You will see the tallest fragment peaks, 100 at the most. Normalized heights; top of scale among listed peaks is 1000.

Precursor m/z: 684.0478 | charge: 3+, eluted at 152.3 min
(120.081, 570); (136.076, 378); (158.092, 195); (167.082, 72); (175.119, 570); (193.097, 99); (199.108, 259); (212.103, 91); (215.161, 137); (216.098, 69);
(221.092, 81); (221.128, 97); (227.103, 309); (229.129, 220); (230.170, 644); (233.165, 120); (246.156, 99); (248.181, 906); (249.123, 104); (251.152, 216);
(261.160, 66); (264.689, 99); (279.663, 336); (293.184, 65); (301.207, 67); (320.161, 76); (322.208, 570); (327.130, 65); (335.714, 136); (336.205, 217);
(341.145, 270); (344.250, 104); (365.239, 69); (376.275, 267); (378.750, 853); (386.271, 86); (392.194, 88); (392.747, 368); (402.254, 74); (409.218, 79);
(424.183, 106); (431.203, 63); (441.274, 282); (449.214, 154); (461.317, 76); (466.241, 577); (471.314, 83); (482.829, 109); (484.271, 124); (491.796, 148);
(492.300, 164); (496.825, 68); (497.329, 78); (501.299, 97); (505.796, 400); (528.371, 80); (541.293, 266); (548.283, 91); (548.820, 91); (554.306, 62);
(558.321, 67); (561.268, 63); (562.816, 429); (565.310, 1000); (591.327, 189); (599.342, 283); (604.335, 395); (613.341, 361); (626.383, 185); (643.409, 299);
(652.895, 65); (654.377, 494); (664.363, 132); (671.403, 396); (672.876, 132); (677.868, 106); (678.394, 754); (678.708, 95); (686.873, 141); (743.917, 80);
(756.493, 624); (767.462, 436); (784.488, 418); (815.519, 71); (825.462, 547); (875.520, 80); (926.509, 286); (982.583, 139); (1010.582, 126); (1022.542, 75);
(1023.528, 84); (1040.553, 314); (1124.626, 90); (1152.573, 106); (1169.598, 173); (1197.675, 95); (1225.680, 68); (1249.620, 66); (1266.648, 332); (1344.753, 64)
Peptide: [TMT6plex]-RDGLLPENTFIVGYAR
Probability correct: 99%
Not ruled out: none found
Molecular formula: C90[13C]4H149N24[15N]O26; Calculated monoisotopic mass: 2049.1210 Da; Explained intensity: 73%; Bond coverage: 15 of 15; Protein: Glucose-6-phosphate 1-dehydrogenase (G6PD, P11413); Organism: Homo sapiens; Measured neutral mass: 2049.122 Da; Order taken from the database: none
Peak identities:
120.081 → immonium F
136.076 → immonium Y
158.092 → y_1-NH3
175.119 → y_1
193.097 → int. GY-CO
199.108 → int. PE-CO
216.098 → int. NT
221.092 → int. GY
221.128 → int. TF-CO
227.103 → int. PE
229.129 → y_2-NH3
230.170 → cleaved tag
233.165 → int. FI-CO
246.156 → y_2
249.123 → int. TF
251.152 → b_2++
261.160 → int. FI
279.663 → b_3++
320.161 → int. VGY
336.205 → b_4++
341.145 → int. PEN
386.271 → b_1
392.194 → y_3-NH3
392.747 → b_5++
409.218 → y_3
441.274 → b_6++
449.214 → y_4-NH3
466.241 → y_4
484.271 → b_2-NH3
501.299 → b_2
505.796 → b_7++
541.293 → b_3-NH3
548.283 → y_5-NH3
554.306 → b_8-NH3++
558.321 → b_3
562.816 → b_8++
565.310 → y_5
604.335 → b_9-H2O++
613.341 → b_9++
643.409 → a_4
654.377 → b_4-NH3
671.403 → b_4
677.868 → b_10-H2O++
678.394 → y_6
686.873 → b_10++
756.493 → a_5
767.462 → b_5-NH3
784.488 → b_5
825.462 → y_7
926.509 → y_8
982.583 → a_7
1010.582 → b_7
1022.542 → y_9-H2O
1023.528 → y_9-NH3
1040.553 → y_9
1124.626 → b_8
1152.573 → y_10-NH3
1169.598 → y_10
1197.675 → a_9
1225.680 → b_9
1249.620 → y_11-NH3
1266.648 → y_11

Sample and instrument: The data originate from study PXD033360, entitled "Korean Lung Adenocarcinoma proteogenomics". Sampled organism(s): Homo sapiens. Sample details: material: lung tissue; clinical group: never-smoker lung adenocarcinoma without EGFR or ALK alteration; extract: tryptic peptides, high-pH reversed-phase fraction, global proteome; fraction: 23. The protease here was trypsin. Setup: Q Exactive, HCD.